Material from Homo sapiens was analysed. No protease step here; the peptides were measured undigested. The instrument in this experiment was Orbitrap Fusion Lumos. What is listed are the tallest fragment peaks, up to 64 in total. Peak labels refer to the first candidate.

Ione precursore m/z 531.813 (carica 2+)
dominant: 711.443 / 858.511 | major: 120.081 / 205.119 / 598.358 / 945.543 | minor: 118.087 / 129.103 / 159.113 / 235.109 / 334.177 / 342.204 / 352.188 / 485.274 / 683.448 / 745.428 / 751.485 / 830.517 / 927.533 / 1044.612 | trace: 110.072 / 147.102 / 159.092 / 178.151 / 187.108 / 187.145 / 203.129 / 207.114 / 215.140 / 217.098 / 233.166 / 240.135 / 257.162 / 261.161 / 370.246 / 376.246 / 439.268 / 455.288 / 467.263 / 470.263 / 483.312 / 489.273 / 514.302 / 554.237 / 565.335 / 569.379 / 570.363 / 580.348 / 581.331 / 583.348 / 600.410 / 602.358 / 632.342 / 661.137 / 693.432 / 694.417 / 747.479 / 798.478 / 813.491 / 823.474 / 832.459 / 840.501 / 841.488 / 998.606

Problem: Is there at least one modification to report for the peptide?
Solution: Modifications to report: none.

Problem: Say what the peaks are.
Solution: 118.09 y1, 120.08 imm(F), 187.11 y2-H2O, 205.12 y2, 207.11 int FS-CO, 217.10 int FS-H2O, 233.17 int LF-CO, 235.11 int FS, 240.14 b2-NH3, 257.16 b2, 261.16 int LF, 334.18 y3-H2O, 342.20 int LDL, 352.19 y3, 370.25 b3, 455.29 int LDLL, 467.26 b4-H2O, 470.26 int QLDL, 485.27 b4, 489.27 int DLLF, 570.36 a5, 580.35 b5-H2O, 581.33 b5-NH3, 598.36 b5, 683.45 a6, 693.43 b6-H2O, 694.42 b6-NH3, 711.44 b6, 830.52 a7, 840.50 b7-H2O, 841.49 b7-NH3, 858.51 b7, 927.53 b8-H2O, 945.54 b8

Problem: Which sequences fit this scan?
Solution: KQLDLLFSV
Estimated probability: 99%